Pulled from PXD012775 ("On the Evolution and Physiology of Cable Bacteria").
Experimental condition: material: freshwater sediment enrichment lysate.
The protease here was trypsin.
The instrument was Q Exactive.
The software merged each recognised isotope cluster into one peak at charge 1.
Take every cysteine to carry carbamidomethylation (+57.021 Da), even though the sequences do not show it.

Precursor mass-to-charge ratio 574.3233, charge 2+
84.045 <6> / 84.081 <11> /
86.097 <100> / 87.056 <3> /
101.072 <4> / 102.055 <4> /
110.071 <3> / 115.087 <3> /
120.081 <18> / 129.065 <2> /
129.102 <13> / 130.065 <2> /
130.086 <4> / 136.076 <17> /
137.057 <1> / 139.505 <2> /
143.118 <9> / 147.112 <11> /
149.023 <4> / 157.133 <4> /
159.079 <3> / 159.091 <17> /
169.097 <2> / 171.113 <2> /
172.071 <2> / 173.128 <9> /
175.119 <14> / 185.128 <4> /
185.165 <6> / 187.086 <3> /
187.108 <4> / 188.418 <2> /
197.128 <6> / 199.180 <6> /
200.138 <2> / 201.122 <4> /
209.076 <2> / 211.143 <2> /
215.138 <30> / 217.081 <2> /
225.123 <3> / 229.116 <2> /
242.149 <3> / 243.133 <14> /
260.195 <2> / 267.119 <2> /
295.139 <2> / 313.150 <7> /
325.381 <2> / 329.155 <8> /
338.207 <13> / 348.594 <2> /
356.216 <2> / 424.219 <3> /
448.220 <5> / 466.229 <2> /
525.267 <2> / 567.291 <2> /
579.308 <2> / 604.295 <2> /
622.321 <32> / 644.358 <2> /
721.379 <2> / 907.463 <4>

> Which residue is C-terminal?
K, that is, lysine.

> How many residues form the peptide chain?
The peptide is 10 residues long.

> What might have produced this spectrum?
ELLAVPTNYK
P(correct): 0.99

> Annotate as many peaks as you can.
immonium E-H2O 84.045
immonium K-NH3 84.081
immonium L/I 86.097
immonium N 87.056
a1 102.055
y1-H2O 129.102
y1-NH3 130.086
immonium Y 136.076
int. AV-CO 143.118
y1 147.112
int. LA-CO 157.133
int. AV 171.113
int. LA 185.128
int. VP 197.128
a2 215.138
b2-H2O 225.123
b2 243.133
int. PTN-H2O 295.139
int. PTN 313.150
b3-H2O 338.207
b3 356.216
y3 424.219
y4 525.267
y5 622.321
y6 721.379